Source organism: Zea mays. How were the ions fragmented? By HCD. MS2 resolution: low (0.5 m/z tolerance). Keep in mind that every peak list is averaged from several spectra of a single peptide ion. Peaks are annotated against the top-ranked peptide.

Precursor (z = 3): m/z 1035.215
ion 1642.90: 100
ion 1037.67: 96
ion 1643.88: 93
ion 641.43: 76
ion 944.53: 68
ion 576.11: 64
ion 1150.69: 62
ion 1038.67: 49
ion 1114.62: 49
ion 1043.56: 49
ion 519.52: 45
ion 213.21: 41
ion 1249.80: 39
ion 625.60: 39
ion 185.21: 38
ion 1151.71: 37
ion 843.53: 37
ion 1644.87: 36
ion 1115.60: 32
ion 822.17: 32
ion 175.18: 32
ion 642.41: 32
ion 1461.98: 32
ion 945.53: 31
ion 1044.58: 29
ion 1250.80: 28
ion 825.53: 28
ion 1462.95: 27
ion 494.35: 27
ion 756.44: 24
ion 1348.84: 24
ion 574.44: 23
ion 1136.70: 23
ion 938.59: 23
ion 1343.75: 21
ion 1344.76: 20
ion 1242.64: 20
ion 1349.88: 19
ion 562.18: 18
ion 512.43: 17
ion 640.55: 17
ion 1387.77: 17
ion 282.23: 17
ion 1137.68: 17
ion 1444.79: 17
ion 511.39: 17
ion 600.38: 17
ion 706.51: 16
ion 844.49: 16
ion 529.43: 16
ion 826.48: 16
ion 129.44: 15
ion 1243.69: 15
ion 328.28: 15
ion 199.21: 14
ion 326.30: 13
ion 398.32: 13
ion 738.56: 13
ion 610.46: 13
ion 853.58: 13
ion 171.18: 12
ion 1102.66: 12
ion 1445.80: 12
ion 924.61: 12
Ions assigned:
175.18 → y1 +R
494.35 → y4 +GFD
641.43 → y5 +F
756.44 → y6 +D
843.53 → y7 +S
944.53 → y8 +T
1043.56 → y9 +V
1114.62 → y10 +A
1242.64 → y11 +Q
1343.75 → y12 +T
1444.79 → y13 +T
1642.90 → y15 +PT
822.17 → y15 2+
213.21 → b2 +VI
326.30 → b3 +L
199.21 → b4 2+ +A
512.43 → b5 +D
640.55 → b6 +K
1037.67 → b10
519.52 → b10 2+
1150.69 → b11 +I
576.11 → b11 2+
1249.80 → b12 +V
625.60 → b12 2+
1348.84 → b13 +V
1461.98 → b14 +L
825.53 → y7-H2O
185.21 → a2
642.41 → y5 iso1
844.49 → y7 iso1
945.53 → y8 iso1
1038.67 → b10 iso1
1044.58 → y9 iso1
1115.60 → y10 iso1
1151.71 → b11 iso1
1243.69 → y11 iso1
1250.80 → b12 iso1
1344.76 → y12 iso1
1349.88 → b13 iso1
1445.80 → y13 iso1
1462.95 → b14 iso1
1643.88 → y15 iso1
Sequences that fit:
1. VILADKPNADIVVLPTTTQAVTSDFGFDR: 0.99
Mods: none
Bond coverage: 21 of 28